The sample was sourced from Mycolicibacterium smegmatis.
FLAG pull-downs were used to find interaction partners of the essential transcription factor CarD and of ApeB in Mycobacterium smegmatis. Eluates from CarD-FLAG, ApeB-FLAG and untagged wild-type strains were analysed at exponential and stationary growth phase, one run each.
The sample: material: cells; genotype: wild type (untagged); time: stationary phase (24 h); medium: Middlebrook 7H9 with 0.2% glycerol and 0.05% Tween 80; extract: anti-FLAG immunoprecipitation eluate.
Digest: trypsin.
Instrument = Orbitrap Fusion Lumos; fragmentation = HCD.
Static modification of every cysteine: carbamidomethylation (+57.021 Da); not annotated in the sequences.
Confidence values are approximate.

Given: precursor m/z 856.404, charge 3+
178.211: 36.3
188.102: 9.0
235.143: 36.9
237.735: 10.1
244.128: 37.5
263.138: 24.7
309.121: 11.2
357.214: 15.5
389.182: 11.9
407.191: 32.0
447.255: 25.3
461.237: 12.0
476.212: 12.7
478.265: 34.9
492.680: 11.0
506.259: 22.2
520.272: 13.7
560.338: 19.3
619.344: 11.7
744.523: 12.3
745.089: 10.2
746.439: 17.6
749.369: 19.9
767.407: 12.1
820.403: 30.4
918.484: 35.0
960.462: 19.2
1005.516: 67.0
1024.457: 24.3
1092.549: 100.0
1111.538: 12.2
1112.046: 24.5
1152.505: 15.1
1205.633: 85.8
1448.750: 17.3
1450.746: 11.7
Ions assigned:
mz,ion
749.37,y7+
820.40,y8+
1024.46,y10+
1152.51,y11+
960.46,y10-CH4SO+
Candidate sequences:
1) QVINATGVWTDETQGM[Oxidation]AGGQGQFR (60%)